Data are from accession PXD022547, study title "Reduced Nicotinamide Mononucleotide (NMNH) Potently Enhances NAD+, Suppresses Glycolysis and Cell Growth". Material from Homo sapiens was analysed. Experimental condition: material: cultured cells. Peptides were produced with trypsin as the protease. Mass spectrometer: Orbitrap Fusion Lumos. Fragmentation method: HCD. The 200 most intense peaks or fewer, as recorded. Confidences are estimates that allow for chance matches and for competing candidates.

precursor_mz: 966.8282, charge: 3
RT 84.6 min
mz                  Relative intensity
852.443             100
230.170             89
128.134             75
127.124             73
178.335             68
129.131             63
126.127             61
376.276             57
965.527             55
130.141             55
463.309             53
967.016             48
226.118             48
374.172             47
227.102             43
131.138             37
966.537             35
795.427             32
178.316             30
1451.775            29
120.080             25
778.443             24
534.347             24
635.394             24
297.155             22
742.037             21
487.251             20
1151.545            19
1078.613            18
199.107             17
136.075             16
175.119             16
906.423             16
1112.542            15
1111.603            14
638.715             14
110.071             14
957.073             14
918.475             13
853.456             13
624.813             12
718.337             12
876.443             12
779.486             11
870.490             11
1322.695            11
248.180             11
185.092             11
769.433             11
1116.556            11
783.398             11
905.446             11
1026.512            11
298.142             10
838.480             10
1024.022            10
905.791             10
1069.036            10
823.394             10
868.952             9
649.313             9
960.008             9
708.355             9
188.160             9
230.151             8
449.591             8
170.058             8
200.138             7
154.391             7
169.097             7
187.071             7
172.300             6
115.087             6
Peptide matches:
1. TPSYSISSTLNPQAPEFILGC(+57.02)TASK(+229.16)	very strong
PTMs: carbamidomethylation on C21 and a TMT 6/10/11-plex tag on K25
Formula: C125[13C]4H205N30[15N]O42S
Calculated monoisotopic mass: 2897.4684 Da
Precursor mass error: -1.9 ppm
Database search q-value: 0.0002
From protein: Ubiquitin carboxyl-terminal hydrolase 10 (USP10, Q14694)
Location: 74-98
Organism: Homo sapiens
Observed mass: 2897.463 Da
Order not shown by the fragments: T1-P2, S3-I6, T9-N11, P12-A14, P15-F17
Peak labels: F immonium 120.080; reporter 126.127; reporter 127.124; reporter 128.134; reporter 129.131; reporter 130.141; reporter 131.138; Y immonium 136.075; b2 199.107; whole tag 230.170; PQA internal 297.155; APE internal 298.142; PEF internal 374.172; y1 376.276; y2 463.309; PEFI internal 487.251; y3 534.347; y4 635.394; b6 649.313; b7-H2O 718.337; y5 795.427; b8 823.394; y6 852.443; b9-H2O 906.423; y8 1078.613; b11 1151.545; y11 1451.775